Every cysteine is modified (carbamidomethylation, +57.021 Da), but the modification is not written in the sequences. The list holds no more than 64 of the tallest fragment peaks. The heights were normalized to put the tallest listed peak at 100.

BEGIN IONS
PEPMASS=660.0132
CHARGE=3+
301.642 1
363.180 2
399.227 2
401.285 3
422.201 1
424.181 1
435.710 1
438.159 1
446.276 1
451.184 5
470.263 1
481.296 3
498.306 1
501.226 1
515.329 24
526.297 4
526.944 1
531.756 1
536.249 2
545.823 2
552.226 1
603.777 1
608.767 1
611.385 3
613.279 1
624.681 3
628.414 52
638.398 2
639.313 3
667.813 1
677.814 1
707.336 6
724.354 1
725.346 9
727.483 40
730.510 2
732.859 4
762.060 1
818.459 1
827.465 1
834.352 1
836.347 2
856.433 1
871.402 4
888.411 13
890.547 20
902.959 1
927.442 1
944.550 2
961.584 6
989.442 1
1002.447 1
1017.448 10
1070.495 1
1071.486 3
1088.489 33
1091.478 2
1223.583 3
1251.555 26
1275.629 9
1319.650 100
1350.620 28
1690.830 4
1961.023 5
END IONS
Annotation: y3 +IIR at 401.285, y4 +N at 515.329, y5 +L at 628.414, y6 +V at 727.483, y7 +Y at 890.547, y8 +A at 961.584, y8++ at 481.296, b4 at 424.181, b6 +K(hib)S at 725.346, b6++ at 363.180, b7 +Y at 888.411, b8 +E at 1017.448, b9 +A at 1088.489, b10 +Y at 1251.555, b11 +V at 1350.620, b14 +LNI at 1690.830, y4-NH3 at 498.306, y5-NH3 at 611.385, y8-NH3 at 944.550, b6-H2O at 707.336, int PK(hib)S at 399.227, int SYEA at 451.184
Peptide: PNDPK(hib)SYEAYVLNIIR, 90%
Molecular formula: C90H140N22O28
Theoretical neutral mass: 1977.0207 Da
Mass error: -1.5 ppm
Matched intensity: 62%
From protein: Sodium/potassium-transporting ATPase subunit beta-1 (Atp1b1, P14094)
Protein positions: 92-107
Taxon: Mus musculus
Neutral mass: 1977.018 Da
Order taken from the database: P1-P4, K5-S6, I15-R16

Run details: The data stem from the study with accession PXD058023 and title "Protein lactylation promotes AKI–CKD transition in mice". Taxon: Mus musculus. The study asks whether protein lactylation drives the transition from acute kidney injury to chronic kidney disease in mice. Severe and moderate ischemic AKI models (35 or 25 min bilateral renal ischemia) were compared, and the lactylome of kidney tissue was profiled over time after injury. Sample conditions: material: kidney. Enzyme: trypsin. Note that the instrument was timsTOF Pro. The software merged each recognised isotope cluster into one peak at charge 1.